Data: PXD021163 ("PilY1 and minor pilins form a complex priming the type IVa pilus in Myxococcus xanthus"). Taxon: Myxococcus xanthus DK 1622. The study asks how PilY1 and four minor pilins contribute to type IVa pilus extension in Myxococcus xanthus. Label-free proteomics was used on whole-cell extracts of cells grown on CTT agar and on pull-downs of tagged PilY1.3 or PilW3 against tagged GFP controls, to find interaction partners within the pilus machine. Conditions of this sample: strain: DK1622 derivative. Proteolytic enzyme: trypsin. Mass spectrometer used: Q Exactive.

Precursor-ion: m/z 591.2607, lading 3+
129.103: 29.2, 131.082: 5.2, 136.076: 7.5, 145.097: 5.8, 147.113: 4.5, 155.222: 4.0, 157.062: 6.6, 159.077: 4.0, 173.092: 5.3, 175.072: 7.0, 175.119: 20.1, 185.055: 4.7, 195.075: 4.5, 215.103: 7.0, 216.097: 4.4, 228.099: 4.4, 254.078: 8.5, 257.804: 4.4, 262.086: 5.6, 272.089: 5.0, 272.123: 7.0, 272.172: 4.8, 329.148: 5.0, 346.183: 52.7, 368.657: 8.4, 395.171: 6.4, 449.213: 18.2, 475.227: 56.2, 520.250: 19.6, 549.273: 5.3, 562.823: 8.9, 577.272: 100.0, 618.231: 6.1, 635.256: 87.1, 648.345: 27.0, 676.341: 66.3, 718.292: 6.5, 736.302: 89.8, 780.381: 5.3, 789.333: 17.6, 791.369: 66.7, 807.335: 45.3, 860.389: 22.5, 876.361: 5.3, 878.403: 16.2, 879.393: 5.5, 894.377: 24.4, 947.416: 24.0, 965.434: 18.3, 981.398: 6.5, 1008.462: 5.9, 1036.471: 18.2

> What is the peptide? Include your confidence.
RYEAGVDSSATC(cam)EGNR [99%]

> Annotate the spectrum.
131.082: internal SA-CO; 136.076: imm(Y); 145.097: internal AT-CO; 157.062: internal SS-H2O; 159.077: internal SA; 173.092: internal AT; 175.072: internal SS; 175.119: y1; 215.103: internal VD; 262.086: internal TC(cam); 272.123: internal GVD; 346.183: y3; 368.657: y6^2+; 395.171: y7-H2O^2+; 449.213: b3; 475.227: y4; 520.250: b4; 577.272: b5; 618.231: y5-NH3; 635.256: y5; 648.345: a6; 676.341: b6; 718.292: y6-H2O; 736.302: y6; 789.333: y7-H2O; 791.369: b7; 807.335: y7; 860.389: b8-H2O; 876.361: y8-H2O; 878.403: b8; 894.377: y8; 947.416: b9-H2O; 965.434: b9; 981.398: y9; 1036.471: b10